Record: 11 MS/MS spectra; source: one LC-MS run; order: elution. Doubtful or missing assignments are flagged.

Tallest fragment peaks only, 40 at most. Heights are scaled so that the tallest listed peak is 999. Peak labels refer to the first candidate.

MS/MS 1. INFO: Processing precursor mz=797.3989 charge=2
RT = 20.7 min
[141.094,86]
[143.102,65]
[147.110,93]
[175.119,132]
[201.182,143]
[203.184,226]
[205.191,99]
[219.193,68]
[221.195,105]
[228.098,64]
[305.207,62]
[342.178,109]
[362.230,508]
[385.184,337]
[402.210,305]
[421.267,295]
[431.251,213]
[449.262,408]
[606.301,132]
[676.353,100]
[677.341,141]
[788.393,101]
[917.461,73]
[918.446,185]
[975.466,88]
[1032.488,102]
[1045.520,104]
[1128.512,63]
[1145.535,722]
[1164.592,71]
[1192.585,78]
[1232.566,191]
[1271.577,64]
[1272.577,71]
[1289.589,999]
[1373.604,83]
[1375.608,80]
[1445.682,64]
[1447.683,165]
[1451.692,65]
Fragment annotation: 175.119 [y1], 402.210 [y4], 606.301 [y6], 677.341 [y7], 918.446 [y10], 975.466 [y11], 1032.488 [y12], 1145.535 [y13], 1232.566 [y14], 362.230 [b1], 449.262 [b2], 676.353 [b5], 917.461 [b8], 1045.520 [b10], 1192.585 [b11], 385.184 [y4-NH3], 1128.512 [y13-NH3], 431.251 [b2-H2O], 421.267 [a2], 1164.592 [a11], 788.393 [precursor-H2O²⁺], 228.098 [int(P(ox)GG)]
Ranked matches: {"(itraq8)-GSP(ox)GGP(ox)GAAGFP(ox)GGR": "75%", "none of these": "25%"}

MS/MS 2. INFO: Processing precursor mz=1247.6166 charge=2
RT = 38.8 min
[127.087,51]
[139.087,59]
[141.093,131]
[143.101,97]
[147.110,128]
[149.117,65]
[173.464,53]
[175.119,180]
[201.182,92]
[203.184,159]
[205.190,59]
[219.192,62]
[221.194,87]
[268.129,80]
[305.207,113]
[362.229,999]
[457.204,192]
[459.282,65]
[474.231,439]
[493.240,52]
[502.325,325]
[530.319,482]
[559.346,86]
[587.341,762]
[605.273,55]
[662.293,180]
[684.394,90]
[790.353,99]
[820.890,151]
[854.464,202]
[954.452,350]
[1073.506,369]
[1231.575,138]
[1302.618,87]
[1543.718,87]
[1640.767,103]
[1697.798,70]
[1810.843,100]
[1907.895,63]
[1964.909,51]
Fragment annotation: 175.119 [y1], 474.231 [y4], 605.273 [y5], 662.293 [y6], 790.353 [y7], 1073.506 [y10], 1231.575 [y12], 1302.618 [y13], 1543.718 [y16], 1640.767 [y17], 820.890 [y17²⁺], 1697.798 [y18], 1810.843 [y19], 1907.895 [y20], 954.452 [y20²⁺], 1964.909 [y21], 362.229 [b1], 459.282 [b2], 530.319 [b3], 587.341 [b4], 684.394 [b5], 854.464 [b7], 457.204 [y4-NH3], 502.325 [a3], 268.129 [int(GPP(ox))], 493.240 [int(PAGPP(ox)G)]
Ranked matches: {"(itraq8)-GPAGPP(ox)GPP(ox)GAAGTP(ox)GLQGMP(ox)GER": "75%", "none of these": "25%"}

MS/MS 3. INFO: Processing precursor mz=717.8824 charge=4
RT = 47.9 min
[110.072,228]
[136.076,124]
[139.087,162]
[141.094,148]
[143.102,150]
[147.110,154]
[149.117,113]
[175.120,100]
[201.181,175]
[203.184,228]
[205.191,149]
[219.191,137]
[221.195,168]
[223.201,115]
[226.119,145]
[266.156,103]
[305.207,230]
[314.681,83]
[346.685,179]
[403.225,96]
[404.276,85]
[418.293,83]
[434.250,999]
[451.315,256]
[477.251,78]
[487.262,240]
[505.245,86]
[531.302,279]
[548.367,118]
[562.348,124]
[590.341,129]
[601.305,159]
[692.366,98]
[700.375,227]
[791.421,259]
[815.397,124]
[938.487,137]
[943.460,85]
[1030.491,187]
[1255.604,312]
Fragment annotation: 175.120 [y1], 487.262 [y4], 601.305 [y5], 700.375 [y6], 815.397 [y7], 943.460 [y8], 1030.491 [y9], 1255.604 [y11], 434.250 [b1], 531.302 [b2], 791.421 [b4], 938.487 [b5], 226.119 [int(PQ)], 505.245 [int(PPYF)], 562.348 [int(EK(itraq8))], 136.076 [immonium Y]
Ranked matches: {"(itraq8)-EPPYFLEK(itraq8)PQSQDVNPNTR with an M+1 precursor": "99%"}
Modifications: an iTRAQ 8-plex tag on the N-terminus and an iTRAQ 8-plex tag on K8; Intensity explained: 51%; Taxon: Sus scrofa; Order not shown by the fragments: P3-Y4, L6-K8, P9-Q10, P16-T18

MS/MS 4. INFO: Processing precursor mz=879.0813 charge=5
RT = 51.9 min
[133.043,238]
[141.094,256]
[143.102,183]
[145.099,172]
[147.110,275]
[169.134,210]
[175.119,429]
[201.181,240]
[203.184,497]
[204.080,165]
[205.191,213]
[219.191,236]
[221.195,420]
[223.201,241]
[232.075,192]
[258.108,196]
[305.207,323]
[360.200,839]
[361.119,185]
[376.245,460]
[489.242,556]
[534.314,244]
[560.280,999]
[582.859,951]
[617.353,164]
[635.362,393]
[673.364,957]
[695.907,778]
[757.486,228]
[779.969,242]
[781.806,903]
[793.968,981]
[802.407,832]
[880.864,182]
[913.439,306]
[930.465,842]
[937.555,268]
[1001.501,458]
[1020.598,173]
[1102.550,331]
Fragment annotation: 175.119 [y1], 360.200 [y3], 489.242 [y4], 560.280 [y5], 673.364 [y6], 802.407 [y7], 930.465 [y8], 1001.501 [y9], 1102.550 [y10], 376.245 [b1], 534.314 [b3], 635.362 [b4], 582.859 [b6²⁺], 695.907 [b8²⁺], 793.968 [b10²⁺], 781.806 [b14³⁺], 880.864 [b17³⁺], 913.439 [y8-NH3], 617.353 [b4-H2O], 204.080 [int(C(cam)A-CO)], 232.075 [int(C(cam)A)], 258.108 [int(QE)], 361.119 [int(C(cam)AE)], 757.486 [int(PVQK(itraq8))], 133.043 [immonium C(cam)]
Ranked matches: {"(itraq8)-ASATPK(itraq8)PEPVPVQK(itraq8)PTVTSVC(cam)AETAQELAEGQR with an M+2 precursor": "95%"}
Modifications: an iTRAQ 8-plex tag on the N-terminus, an iTRAQ 8-plex tag on K6, an iTRAQ 8-plex tag on K14 and carbamidomethylation on C21; Intensity explained: 76%; Taxon: Sus scrofa; Order not shown by the fragments: S2-A3, P5-K6, P7-E8, P9-V10, P11-K14, P15-V17, T18-E23, G31-Q32

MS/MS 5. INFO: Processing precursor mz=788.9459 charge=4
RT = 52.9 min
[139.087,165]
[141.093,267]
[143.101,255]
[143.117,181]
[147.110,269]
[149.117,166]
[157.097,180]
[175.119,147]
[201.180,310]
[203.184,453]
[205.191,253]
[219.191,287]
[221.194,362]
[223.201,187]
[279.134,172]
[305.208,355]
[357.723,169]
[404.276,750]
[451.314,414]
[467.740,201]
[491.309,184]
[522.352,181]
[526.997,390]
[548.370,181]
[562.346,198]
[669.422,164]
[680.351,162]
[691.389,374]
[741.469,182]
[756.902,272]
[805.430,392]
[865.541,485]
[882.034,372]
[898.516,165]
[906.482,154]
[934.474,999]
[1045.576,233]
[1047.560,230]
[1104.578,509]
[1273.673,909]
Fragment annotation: 451.314 [y1], 522.352 [y2], 669.422 [y3], 865.541 [y5], 741.469 [y8²⁺], 526.997 [y9³⁺], 882.034 [y11²⁺], 404.276 [b1], 491.309 [b2], 562.346 [b3], 691.389 [b4], 805.430 [b5], 934.474 [b6], 1047.560 [b7], 1104.578 [b8], 906.482 [a6]
Ranked matches: {"(itraq8)-VSAENEIGIGDPSPPSK(itraq8)PVFAK(itraq8) with an M+1 precursor": "99%"}
Modifications: an iTRAQ 8-plex tag on the N-terminus, an iTRAQ 8-plex tag on K17 and an iTRAQ 8-plex tag on K22; Intensity explained: 49%; Order not shown by the fragments: I9-D11, P12-S13, P15-K17, P18-V19

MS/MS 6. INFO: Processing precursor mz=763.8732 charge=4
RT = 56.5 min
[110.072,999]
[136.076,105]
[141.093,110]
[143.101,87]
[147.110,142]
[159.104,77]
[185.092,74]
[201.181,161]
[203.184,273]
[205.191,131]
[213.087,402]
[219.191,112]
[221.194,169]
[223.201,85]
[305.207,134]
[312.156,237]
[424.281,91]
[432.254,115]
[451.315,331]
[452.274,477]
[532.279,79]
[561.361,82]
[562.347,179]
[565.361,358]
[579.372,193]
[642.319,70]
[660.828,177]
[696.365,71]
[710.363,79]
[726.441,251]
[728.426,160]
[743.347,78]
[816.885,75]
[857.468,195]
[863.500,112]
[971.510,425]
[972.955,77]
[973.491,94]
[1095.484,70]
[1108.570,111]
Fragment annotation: 451.315 [y1], 579.372 [y2], 726.441 [y3], 863.500 [y4], 432.254 [y4²⁺], 642.319 [y8²⁺], 743.347 [y10²⁺], 816.885 [y11²⁺], 565.361 [b2], 728.426 [b3], 857.468 [b4], 971.510 [b5], 1108.570 [b6], 660.828 [b8²⁺], 710.363 [b9²⁺], 561.361 [y2-H2O], 562.347 [y2-NH3], 424.281 [a1], 185.092 [int(PD-CO)], 213.087 [int(PD)], 312.156 [int(PDV)], 110.072 [immonium H], 136.076 [immonium Y]
Ranked matches: {"(itraq8)-FIYENHPDVFSDSSMDHFQK(itraq8) with an M+1 precursor": "99%"}
Modifications: an iTRAQ 8-plex tag on the N-terminus and an iTRAQ 8-plex tag on K20; Intensity explained: 68%; Taxon: Sus scrofa; Order not shown by the fragments: F1-I2, P7-D8, S11-D12, S13-D16

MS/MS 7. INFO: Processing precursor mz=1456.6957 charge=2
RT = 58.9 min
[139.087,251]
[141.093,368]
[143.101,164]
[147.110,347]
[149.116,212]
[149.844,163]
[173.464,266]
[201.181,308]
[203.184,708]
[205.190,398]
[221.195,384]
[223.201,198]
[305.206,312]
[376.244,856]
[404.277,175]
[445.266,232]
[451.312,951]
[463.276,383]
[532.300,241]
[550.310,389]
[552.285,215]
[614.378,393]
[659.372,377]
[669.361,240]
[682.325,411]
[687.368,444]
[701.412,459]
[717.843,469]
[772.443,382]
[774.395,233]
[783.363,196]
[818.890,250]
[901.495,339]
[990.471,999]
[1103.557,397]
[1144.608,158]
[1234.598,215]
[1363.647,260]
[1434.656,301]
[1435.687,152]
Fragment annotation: 451.312 [y1], 614.378 [y2], 701.412 [y3], 772.443 [y4], 901.495 [y5], 1144.608 [y8], 376.244 [b1], 463.276 [b2], 550.310 [b3], 687.368 [b4], 774.395 [b5], 990.471 [b7], 1103.557 [b8], 1234.598 [b9], 1363.647 [b10], 1434.656 [b11], 717.843 [b11²⁺], 783.363 [b12²⁺], 818.890 [b13²⁺], 445.266 [b2-H2O], 532.300 [b3-H2O], 669.361 [b4-H2O], 659.372 [a4]
Ranked matches: {"(itraq8)-ASSHSTDLMEAMAMGSVEASYK(itraq8) with an M+1 precursor": "99%"}
Modifications: an iTRAQ 8-plex tag on the N-terminus and an iTRAQ 8-plex tag on K22; Intensity explained: 65%; Taxon: Sus scrofa; Order not shown by the fragments: T6-D7, G15-V17

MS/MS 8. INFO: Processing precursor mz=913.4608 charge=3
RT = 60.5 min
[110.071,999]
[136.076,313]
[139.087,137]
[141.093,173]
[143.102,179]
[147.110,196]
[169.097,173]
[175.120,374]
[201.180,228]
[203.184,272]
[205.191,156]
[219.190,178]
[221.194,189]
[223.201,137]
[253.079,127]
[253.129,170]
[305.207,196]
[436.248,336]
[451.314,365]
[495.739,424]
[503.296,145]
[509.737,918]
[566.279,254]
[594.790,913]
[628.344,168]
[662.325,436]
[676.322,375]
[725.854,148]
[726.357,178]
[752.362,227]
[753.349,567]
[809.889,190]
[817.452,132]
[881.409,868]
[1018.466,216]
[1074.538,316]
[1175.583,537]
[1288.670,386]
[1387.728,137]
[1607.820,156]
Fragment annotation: 175.120 [y1], 503.296 [y5], 817.452 [y8], 1074.538 [y10], 1175.583 [y11], 1288.670 [y12], 1387.728 [y13], 1607.820 [y15], 752.362 [b3], 881.409 [b4], 1018.466 [b5], 509.737 [b5²⁺], 566.279 [b6²⁺], 594.790 [b7²⁺], 676.322 [b8²⁺], 725.854 [b9²⁺], 110.071 [immonium H], 136.076 [immonium Y], 726.357 [b9²⁺ isotope]
Ranked matches: {"(itraq8)-M(ox)WNEHLGYVLTC(cam)PSNLGTGLR": "50%", "(itraq8)-MW(ox)NEHLGYVLTC(cam)PSNLGTGLR": "45%"}
The site of the modification is ambiguous.

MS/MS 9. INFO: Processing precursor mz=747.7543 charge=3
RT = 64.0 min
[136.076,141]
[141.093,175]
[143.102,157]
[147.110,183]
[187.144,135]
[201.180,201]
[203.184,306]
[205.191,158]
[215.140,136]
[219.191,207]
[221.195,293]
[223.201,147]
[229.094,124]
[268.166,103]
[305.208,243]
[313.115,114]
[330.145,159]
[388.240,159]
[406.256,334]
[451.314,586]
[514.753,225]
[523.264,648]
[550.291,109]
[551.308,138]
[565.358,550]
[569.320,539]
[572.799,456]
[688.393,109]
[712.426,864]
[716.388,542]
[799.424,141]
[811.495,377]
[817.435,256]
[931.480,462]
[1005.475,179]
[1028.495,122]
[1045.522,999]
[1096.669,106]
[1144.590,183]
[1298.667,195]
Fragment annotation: 451.314 [y1], 565.358 [y2], 712.426 [y3], 811.495 [y4], 1096.669 [y7], 406.256 [b1], 569.320 [b2], 716.388 [b3], 817.435 [b4], 931.480 [b5], 1045.522 [b6], 1144.590 [b7], 551.308 [b2-H2O], 799.424 [b4-H2O], 1028.495 [b6-NH3], 1298.667 [b9-H2O], 688.393 [a3], 187.144 [int(TL-CO)], 215.140 [int(TL)], 229.094 [int(NN)], 136.076 [immonium Y]
Ranked matches: {"(itraq8)-TYFTNNVATLVFNK(itraq8) with an M+1 precursor": "99%"}
Modifications: an iTRAQ 8-plex tag on the N-terminus and an iTRAQ 8-plex tag on K14; Intensity explained: 63%; Order not shown by the fragments: A8-L10

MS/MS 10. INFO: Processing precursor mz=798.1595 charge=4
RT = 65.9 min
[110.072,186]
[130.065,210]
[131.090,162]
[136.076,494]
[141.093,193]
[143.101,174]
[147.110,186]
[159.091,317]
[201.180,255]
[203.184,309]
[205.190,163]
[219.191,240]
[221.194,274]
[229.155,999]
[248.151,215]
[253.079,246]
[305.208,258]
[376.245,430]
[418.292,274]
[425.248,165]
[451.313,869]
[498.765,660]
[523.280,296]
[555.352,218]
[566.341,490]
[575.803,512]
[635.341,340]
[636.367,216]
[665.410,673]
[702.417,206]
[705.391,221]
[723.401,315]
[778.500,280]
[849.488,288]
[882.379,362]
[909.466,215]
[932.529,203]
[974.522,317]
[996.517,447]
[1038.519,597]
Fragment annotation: 451.313 [y1], 566.341 [y2], 665.410 [y3], 778.500 [y4], 376.245 [b1], 523.280 [b2], 636.367 [b3], 723.401 [b4], 909.466 [b5], 1038.519 [b6], 705.391 [b4-H2O], 974.522 [b6-CH4SO], 136.076 [immonium Y], 159.091 [immonium W], 305.208 [tag ion]
Ranked matches: {"(itraq8)-AM(ox)LSWEPPLEDGGSEITNYIVDK(itraq8) with an M+1 precursor": "85%", "(itraq8)-AM(ox)LSWEPPLEDGGSEITN(deam)YIVDK(itraq8)": "5%"}
The extra dalton could be deamidation or an isotope peak.
Modifications: an iTRAQ 8-plex tag on the N-terminus, oxidation on M2 and an iTRAQ 8-plex tag on K23; Intensity explained: 44%; Order not shown by the fragments: P7-Y19

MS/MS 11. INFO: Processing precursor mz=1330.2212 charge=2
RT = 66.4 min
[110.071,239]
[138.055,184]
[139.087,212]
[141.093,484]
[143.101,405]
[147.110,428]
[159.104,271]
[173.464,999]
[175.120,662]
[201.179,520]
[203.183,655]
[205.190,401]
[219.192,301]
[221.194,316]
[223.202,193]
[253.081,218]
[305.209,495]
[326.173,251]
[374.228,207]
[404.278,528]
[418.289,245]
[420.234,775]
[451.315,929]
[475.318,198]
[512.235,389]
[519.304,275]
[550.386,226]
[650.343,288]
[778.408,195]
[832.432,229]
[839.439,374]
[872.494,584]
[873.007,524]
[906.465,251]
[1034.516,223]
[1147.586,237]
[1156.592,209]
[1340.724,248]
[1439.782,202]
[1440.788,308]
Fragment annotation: 451.315 [y1], 550.386 [y2], 1440.788 [y9], 420.234 [b1], 519.304 [b2], 650.343 [b3], 778.408 [b4], 906.465 [b5], 1034.516 [b6], 1147.586 [b7], 305.209 [tag ion]
Ranked matches: {"(itraq8)-DVMQQQLAEYQELLDVK(itraq8) with an M+1 precursor": "99%"}
Modifications: an iTRAQ 8-plex tag on the N-terminus and an iTRAQ 8-plex tag on K17; Intensity explained: 28%; Order not shown by the fragments: E9-D15

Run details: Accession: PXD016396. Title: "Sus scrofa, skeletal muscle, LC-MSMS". Source species: Sus scrofa domesticus. Muscle lysed in SDS/urea buffer with PMSF, reduced with TCEP, alkylated with iodoacetamide, trypsin digested, iTRAQ 8-plex labelled, pooled and fractionated; nano-LC-MS/MS on an Orbitrap instrument. The peptides result from digestion with trypsin. The fragmentation method was HCD, and the measurements were made on Orbitrap Fusion.